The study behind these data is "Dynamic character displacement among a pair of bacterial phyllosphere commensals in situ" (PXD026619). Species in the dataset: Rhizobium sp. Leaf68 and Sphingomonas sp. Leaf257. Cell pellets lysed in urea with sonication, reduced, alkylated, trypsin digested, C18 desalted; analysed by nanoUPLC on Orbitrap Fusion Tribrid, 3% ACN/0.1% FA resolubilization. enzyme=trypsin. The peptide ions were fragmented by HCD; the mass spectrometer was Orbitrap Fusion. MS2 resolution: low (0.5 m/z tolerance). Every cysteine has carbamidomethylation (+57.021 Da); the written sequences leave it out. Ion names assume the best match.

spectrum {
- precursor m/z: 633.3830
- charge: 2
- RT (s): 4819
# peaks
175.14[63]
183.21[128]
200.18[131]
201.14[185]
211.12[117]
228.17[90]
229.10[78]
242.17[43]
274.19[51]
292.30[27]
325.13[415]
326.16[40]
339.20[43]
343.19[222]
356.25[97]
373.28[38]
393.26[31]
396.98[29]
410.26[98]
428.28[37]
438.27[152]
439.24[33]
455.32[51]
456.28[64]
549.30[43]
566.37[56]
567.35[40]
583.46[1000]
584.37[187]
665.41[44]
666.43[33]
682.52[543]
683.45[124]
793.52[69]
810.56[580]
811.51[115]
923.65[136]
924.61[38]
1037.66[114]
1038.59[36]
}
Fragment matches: 175.14 [y1]; 274.19 [y2]; 373.28 [y3]; 583.46 [y5]; 292.30 [y5++]; 682.52 [y6]; 810.56 [y7]; 923.65 [y8]; 1037.66 [y9]; 343.19 [b3]; 456.28 [b4]; 584.37 [b5]; 683.45 [b6]; 356.25 [y3-NH3]; 793.52 [y7-NH3]; 211.12 [b2-H2O]; 325.13 [b3-H2O]; 438.27 [b4-H2O]; 201.14 [a2]; 428.28 [a4]; 811.51 [y7 isotope]; 924.61 [y8 isotope]; 1038.59 [y9 isotope]
Top candidate: EVNLQVPLVVR [very strong]
Modified residues: none | Molecular formula: C57H100N16O16 | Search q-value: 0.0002 | Residues the ladder does not order: E1-V2, P7-L8